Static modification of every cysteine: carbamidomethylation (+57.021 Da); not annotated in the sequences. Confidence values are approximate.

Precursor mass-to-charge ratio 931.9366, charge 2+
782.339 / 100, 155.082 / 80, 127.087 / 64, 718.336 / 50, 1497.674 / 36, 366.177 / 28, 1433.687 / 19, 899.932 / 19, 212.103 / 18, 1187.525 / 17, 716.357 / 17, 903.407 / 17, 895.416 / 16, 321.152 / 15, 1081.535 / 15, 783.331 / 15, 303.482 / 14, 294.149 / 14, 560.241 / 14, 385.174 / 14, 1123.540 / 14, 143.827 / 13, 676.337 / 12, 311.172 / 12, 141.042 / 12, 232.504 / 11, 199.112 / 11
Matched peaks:
* 294.149 = y2
* 782.339 = y6
* 895.416 = y7
* 1187.525 = y9
* 1497.674 = y12
* 903.407 = y15++
* 155.082 = b2
* 366.177 = b4
* 676.337 = b7
* 1081.535 = b10
* 718.336 = y6-CH4SO
* 1433.687 = y12-CH4SO
* 560.241 = b6-NH3
* 127.087 = a2
* 899.932 = prec-CH4SO++
* 212.103 = PN internal
* 311.172 = PNV internal
* 716.357 = PNVEYI internal
What it could be:
1. GPPNPNVEYIPFDEM(+15.99)K - strong, 90%
Molecular formula: C84H123N19O27S
Mass error: +1.6 ppm
Share of listed intensity explained: 82%
Backbone bonds with an ion: 7 of 15
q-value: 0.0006
Measured neutral mass: 1861.859 Da
Order not shown by the fragments: P3-N4, P5-V7, E8-Y9, P11-E14, M15-K16

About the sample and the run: The sample was sourced from Homo sapiens. Digestion enzyme: trypsin. Instrument: LTQ Orbitrap; fragmentation: HCD.